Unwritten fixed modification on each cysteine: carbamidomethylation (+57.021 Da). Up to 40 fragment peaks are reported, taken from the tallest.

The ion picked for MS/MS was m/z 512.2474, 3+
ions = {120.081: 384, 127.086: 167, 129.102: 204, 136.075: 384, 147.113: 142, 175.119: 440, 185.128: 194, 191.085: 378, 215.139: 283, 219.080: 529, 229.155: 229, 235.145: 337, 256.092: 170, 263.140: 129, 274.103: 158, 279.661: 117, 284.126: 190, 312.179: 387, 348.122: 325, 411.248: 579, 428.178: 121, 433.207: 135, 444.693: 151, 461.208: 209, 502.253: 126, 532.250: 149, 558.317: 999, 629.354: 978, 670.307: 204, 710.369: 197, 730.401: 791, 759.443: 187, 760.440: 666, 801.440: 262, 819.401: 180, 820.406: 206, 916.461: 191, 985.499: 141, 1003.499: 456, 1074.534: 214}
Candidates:
- M(ox)AEIASDATAFVHR - very high, 99%
Molecular formula: C65H103N19O22S | Theoretical neutral mass: 1533.7246 Da | Share of listed intensity explained: 69% | Cleavages seen: 12 of 13 | Precursor neutral mass: 1533.720 Da | Stretches of unproven order: M1-A2
Peak assignments: 558.317 is y4; 629.354 is y5; 730.401 is y6; 411.248 is y3; 219.080 is b2; 1003.499 is y9; 175.119 is y1; 312.179 is y2; 120.081 is Imm-F; 191.085 is a2; 348.122 is b3; 801.440 is y7; 1074.534 is y10; 461.208 is b4; 670.307 is b7-CH4SO; 185.128 is int IA; 916.461 is y8; 284.126 is b3-CH4SO; 256.092 is int ASD-H2O; 274.103 is int ASD; 532.250 is b5; 502.253 is y9++; 279.661 is y4++

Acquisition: organism=Arabidopsis thaliana. Anti-FLAG immunoprecipitation; reduction with DTT, acrylamide alkylation, FASP trypsin digestion; nanoLC (EASY-nLC 1200, C18) coupled to Orbitrap Fusion Lumos, HCD data-dependent MS/MS; Proteome Discoverer/Mascot search with lysine ubiquitination. Conditions of this sample: treatment: anti-FLAG immunoprecipitation. Enzyme used for proteolysis: trypsin. Instrument: Orbitrap Fusion Lumos, HCD.